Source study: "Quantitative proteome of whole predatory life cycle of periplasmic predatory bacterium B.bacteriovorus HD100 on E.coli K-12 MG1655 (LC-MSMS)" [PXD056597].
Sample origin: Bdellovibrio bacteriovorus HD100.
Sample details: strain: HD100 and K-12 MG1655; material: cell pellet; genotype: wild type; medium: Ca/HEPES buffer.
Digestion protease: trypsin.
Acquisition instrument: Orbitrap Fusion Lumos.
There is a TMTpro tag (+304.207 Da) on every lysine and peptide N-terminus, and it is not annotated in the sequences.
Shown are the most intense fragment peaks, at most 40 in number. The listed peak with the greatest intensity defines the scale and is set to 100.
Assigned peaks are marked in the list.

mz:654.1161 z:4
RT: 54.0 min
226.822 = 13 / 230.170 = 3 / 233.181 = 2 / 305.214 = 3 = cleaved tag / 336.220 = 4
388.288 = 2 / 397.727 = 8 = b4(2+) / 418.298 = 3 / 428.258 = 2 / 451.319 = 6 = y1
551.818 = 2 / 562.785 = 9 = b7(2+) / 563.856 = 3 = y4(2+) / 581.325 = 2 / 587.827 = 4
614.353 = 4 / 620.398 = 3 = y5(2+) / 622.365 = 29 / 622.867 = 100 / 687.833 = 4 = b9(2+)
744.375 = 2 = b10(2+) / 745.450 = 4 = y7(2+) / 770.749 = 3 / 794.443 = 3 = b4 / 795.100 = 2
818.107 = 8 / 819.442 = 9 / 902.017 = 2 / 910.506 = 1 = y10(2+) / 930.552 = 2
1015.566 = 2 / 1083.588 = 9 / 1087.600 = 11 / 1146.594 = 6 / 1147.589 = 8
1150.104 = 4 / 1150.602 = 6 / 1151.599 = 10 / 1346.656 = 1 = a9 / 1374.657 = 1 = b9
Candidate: FRADNTDSYINEKK
P(correct): 90%
Modifications: only the fixed ones
Formula: C97[13C]21H188N24[15N]6O35
Monoisotopic mass: 2612.4380 Da
Mass error: -1.0 ppm
Share of listed intensity explained: 17%
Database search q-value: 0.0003
Order not shown by the fragments: F1-D4, N5-D7, S8-Y9, N11-K13